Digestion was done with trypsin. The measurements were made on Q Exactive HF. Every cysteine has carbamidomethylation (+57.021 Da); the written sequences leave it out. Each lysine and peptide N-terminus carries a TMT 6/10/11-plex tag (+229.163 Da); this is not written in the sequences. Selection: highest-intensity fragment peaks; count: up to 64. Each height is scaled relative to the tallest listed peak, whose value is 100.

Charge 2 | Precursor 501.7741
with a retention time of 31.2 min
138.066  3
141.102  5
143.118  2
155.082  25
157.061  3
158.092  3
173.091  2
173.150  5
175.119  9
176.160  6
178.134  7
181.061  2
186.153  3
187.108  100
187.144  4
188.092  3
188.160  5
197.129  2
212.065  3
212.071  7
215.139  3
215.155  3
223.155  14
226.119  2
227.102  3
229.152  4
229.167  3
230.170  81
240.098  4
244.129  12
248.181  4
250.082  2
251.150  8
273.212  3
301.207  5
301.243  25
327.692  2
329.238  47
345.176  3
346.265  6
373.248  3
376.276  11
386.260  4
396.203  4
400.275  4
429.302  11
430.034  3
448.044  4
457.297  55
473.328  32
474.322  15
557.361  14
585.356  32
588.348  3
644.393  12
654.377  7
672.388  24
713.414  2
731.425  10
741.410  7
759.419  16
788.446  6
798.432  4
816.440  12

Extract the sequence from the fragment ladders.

The precursor's neutral mass is 1001.534 Da, given m/z 501.7741 and charge 2+.

b fragments, read from the N-terminus, starting with one proton (1.007):
b1 329.238: +328.231 = V with the terminal +229.16
b2 457.297: +128.059 = Q
b3 585.356: +128.059 = Q
b4 672.388: +87.032 = S
b5 759.419: +87.031 = S
b6 816.440: +57.021 = G
Last b ion to MH+ minus water: 168.09 = possibly A + P (order not shown)

From these steps alone: VQQSSG{168.09}.

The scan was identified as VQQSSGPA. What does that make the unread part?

168.09: PA, 168.090 by calculation
Its calculated mass is 1001.534 Da, and the precursor gives 1001.534.

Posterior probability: 99%
Peak annotations:
ion	m/z
y2	187.108
y3	244.129
b1	329.238
b2	457.297
b3	585.356
b4	672.388
b5	759.419
b6	816.440
y3-H2O	226.119
b4-H2O	654.377
b5-H2O	741.410
b6-H2O	798.432
a1	301.243
a2	429.302
a3	557.361
a4	644.393
a5	731.425
a6	788.446
GP internal	155.082
tag ion	230.170